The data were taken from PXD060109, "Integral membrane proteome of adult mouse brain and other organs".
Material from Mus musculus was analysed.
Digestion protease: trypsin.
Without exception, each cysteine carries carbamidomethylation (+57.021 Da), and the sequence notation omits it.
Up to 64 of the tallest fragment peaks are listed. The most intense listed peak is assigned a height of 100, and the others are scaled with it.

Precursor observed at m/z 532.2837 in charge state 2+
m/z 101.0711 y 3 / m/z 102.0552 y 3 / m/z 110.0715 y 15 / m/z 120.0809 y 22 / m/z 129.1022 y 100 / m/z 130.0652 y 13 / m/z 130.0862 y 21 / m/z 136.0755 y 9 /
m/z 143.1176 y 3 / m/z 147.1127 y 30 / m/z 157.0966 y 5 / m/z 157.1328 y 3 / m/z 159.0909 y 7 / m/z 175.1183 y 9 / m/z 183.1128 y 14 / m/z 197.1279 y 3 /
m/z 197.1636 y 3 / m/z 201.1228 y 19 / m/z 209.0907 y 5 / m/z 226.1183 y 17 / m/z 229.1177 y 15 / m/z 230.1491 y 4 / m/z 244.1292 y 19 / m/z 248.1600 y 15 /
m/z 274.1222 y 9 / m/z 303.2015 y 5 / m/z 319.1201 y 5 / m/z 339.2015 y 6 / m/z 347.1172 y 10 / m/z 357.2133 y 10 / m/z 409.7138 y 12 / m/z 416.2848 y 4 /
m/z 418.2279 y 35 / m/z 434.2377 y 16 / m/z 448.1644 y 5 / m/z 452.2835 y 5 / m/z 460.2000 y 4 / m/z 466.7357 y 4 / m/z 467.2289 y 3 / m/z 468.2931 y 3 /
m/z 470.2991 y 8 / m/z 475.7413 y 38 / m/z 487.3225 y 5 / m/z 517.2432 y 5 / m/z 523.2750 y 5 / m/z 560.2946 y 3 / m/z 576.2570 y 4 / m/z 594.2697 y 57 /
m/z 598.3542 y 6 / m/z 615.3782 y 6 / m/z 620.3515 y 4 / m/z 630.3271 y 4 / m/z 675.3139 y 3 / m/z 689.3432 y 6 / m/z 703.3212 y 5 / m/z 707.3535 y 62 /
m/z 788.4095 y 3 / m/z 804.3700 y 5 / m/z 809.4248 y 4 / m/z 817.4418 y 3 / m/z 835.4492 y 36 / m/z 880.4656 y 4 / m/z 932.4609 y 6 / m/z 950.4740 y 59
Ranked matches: {"IDKICWTK": "50%", "LDKICWTK": "50%"}
Precursor neutral mass: 1062.553 Da
Peak identities under the best match: y1 +K at 147.1127, y2 +T at 248.1600, y3 +W at 434.2377, y4 +C at 594.2697, y5 +I at 707.3535, y6 +K at 835.4492, y6++ at 418.2279, y7 +D at 950.4740, y7++ at 475.7413, b2 +ID at 229.1177, b3 +K at 357.2133, b4 +I at 470.2991, b5 +C at 630.3271, y1-H2O at 129.1022, y1-NH3 at 130.0862, y2-H2O at 230.1491, y4-H2O at 576.2570, y5-H2O at 689.3432, y6-H2O at 817.4418, y6-NH3++ at 409.7138, y7-H2O at 932.4609, y7-H2O++ at 466.7357, y7-NH3++ at 467.2289, b3-H2O at 339.2015, b4-H2O at 452.2835, a2 at 201.1228, parent-H2O++ at 523.2750, internal DK at 244.1292, internal IC at 274.1222, internal CW-CO at 319.1201, internal CW at 347.1172, internal CWT at 448.1644, internal ICW at 460.2000, internal DKIC at 517.2432, immonium W at 159.0909